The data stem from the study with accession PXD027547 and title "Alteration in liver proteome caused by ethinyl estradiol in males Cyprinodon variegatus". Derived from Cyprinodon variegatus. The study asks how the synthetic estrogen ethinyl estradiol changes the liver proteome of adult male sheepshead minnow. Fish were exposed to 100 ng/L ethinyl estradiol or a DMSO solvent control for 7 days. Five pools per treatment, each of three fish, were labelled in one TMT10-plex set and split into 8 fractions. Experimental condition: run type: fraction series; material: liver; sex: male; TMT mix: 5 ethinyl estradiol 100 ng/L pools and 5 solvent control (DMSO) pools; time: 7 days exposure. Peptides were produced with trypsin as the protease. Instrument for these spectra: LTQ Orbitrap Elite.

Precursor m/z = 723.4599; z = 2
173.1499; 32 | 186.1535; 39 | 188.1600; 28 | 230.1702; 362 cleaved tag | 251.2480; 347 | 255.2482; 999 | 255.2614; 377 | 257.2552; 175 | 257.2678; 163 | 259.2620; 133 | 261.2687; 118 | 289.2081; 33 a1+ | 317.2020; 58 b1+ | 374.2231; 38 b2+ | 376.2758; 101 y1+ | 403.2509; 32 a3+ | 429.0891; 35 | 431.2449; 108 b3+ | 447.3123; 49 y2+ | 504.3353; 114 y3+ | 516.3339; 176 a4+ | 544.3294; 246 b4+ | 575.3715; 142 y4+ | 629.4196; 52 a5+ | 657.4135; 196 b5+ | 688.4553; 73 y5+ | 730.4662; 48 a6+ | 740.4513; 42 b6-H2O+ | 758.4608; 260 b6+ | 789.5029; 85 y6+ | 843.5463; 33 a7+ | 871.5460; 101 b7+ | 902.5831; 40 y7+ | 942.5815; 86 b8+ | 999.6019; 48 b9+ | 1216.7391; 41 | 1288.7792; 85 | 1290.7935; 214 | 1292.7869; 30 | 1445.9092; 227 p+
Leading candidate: [TMT6plex]-SGGLLTLAGAK[TMT6plex]
P(correct): 99%
Modified residues: a TMT 6/10/11-plex tag on the N-terminus and a TMT 6/10/11-plex tag on K11; Formula: C59[13C]8H118N14[15N]2O18; Theoretical neutral mass: 1444.9019 Da; Precursor error: +2.3 ppm; Matched intensity: 49%; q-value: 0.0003; Observed mass: 1444.905 Da; Residues the ladder does not order: none